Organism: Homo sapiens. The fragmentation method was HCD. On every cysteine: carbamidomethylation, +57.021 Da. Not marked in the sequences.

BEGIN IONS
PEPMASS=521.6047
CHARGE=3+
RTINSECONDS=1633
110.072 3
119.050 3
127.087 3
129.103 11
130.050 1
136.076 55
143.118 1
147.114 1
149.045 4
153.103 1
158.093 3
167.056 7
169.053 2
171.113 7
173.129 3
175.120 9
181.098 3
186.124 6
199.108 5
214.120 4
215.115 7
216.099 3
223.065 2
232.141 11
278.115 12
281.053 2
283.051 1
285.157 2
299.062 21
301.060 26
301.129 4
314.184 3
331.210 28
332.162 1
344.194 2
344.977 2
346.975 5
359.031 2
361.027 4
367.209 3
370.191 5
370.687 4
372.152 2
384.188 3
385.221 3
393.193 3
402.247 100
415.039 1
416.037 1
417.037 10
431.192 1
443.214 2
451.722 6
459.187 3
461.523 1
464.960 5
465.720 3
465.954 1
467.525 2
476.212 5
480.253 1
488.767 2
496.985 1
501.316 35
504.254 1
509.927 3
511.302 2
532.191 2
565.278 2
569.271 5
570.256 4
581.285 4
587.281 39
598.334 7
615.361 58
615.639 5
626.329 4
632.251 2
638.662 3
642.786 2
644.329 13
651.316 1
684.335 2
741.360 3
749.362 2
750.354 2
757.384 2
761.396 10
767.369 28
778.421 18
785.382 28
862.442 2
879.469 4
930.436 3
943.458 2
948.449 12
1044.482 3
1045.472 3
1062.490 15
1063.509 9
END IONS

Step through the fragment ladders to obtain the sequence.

Precursor: m/z 521.6047; charge: 3+; neutral mass: 1561.792 Da.

y ions, from the C-terminus, starting at water plus a proton (19.018):
y1 175.120: +156.102 = R
y2 232.141: +57.021 = G
y3 331.210: +99.069 = V
y4 402.247: +71.037 = A
y5 501.316: +99.069 = V
y6 615.361: +114.045 = N
y7 778.421: +163.060 = Y
y8 879.469: +101.048 = T
Final y -> MH+: 683.33 = an unread stretch

Series: b; read from: N-terminus; start: a proton (1.007):
b(n) 344.194: +343.187 = an unread stretch
b(n) 587.281: +243.087 = a gap, perhaps D + Q, or E + N, or G + W
b(n) 684.335: +97.054 = P
b(n) 785.382: +101.047 = T
b(n) 948.449: +163.067 = Y
b(n) 1062.490: +114.041 = N

Sequence with mass gaps: <gap 343.187><gap 243.087>PTYNVAVGR.

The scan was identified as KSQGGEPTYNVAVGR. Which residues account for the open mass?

343.187 = KSQ (calculated 343.186)
243.087 = GGE (calculated 243.086)
The peptide's calculated mass is 1561.785 Da.

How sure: 0.99
Assigned peaks: immonium Y (136.076) | internal VA-CO (143.118) | y1-NH3 (158.093) | internal VA (171.113) | y1 (175.120) | internal NV-CO (186.124) | b2-NH3 (199.108) | internal NV (214.120) | y2-NH3 (215.115) | internal SQ (216.099) | y2 (232.141) | internal YN (278.115) | internal NVA (285.157) | y3-NH3 (314.184) | y3 (331.210) | b3 (344.194) | internal QGGE (372.152) | b4-NH3 (384.188) | y4-NH3 (385.221) | b8 2+ (393.193) | y4 (402.247) | b9-H2O 2+ (465.720) | internal PTYN (476.212) | y9-NH3 2+ (480.253) | y9 2+ (488.767) | y5 (501.316) | b6-H2O (569.271) | b6-NH3 (570.256) | b11 2+ (581.285) | b6 (587.281) | y6-NH3 (598.334) | y6 (615.361) | b7 (684.335) | a8 (757.384) | y7-NH3 (761.396) | b8-H2O (767.369) | y7 (778.421) | b8 (785.382) | y8-NH3 (862.442) | y8 (879.469) | b9-H2O (930.436) | b9 (948.449) | b10-H2O (1044.482) | b10-NH3 (1045.472) | b10 (1062.490)